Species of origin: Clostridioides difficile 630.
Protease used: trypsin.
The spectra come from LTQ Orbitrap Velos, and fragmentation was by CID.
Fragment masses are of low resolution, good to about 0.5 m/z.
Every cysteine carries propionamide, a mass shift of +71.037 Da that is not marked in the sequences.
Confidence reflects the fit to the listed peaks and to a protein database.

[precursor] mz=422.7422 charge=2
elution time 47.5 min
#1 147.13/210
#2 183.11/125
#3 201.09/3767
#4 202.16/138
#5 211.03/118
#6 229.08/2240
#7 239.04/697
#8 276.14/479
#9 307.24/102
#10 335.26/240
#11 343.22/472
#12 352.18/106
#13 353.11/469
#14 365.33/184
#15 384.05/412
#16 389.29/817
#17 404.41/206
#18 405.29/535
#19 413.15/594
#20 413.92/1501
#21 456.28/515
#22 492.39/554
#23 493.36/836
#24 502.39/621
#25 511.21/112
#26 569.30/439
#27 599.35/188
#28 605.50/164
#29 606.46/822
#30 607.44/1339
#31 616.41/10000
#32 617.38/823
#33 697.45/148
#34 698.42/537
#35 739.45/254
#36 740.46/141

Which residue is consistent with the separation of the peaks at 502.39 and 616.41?
Here the gap is 114.02, a match for asparagine (N) with its residue mass of 114.04.

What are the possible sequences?
DINILEK
Chance of being right: 98%
Other possibilities: none

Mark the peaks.
147.13 = y1 +K, 276.14 = y2 +E, 389.29 = y3 +L, 502.39 = y4 +I, 616.41 = y5 +N, 229.08 = b2 +DI, 343.22 = b3 +N, 456.28 = b4 +I, 569.30 = b5 +L, 698.42 = b6 +E, 201.09 = a2, 413.92 = precursor-H2O(2+), 617.38 = y5 M+1

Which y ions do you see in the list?
y1, y2, y3, y4 and y5.

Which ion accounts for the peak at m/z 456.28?
At m/z 456.28: b4, corresponding to the first 4 residues (DINI), charge 1+.

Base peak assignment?
The ion observed at m/z 616.41 is y5. It represents the last 5 residues (NILEK), charge 1+.

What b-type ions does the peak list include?
b2, b3, b4, b5 and b6.